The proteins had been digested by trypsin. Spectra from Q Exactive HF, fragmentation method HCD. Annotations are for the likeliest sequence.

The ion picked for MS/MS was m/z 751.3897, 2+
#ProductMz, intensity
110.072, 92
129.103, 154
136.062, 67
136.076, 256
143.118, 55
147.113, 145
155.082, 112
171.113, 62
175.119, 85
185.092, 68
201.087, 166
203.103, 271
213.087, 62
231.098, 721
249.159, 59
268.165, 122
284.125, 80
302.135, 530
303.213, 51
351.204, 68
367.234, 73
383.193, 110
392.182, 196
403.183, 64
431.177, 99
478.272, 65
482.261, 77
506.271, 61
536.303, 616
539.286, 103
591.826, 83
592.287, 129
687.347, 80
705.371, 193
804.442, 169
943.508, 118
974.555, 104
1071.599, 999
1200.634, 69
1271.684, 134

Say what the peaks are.
y1 (147.113), y2 (303.213), y4 (592.287), y5 (705.371), y6 (804.442), y8 (974.555), y9 (1071.599), y9^2 (536.303), y10 (1200.634), y11 (1271.684), b2 (231.098), b3 (302.135), b4 (431.177), y1-H2O (129.103), y10-H2O^2 (591.826), b2-H2O (213.087), b3-H2O (284.125), a2 (203.103), a4 (403.183), int. GL-CO (143.118), int. PG (155.082), int. GL (171.113), int. EA (201.087), int. PGL (268.165), int. PGLV (367.234)

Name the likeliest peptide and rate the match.
TEAEPGLVIC[Carbamidomethyl]ERK, probability 0.99

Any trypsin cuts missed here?
1 skipped, after R12.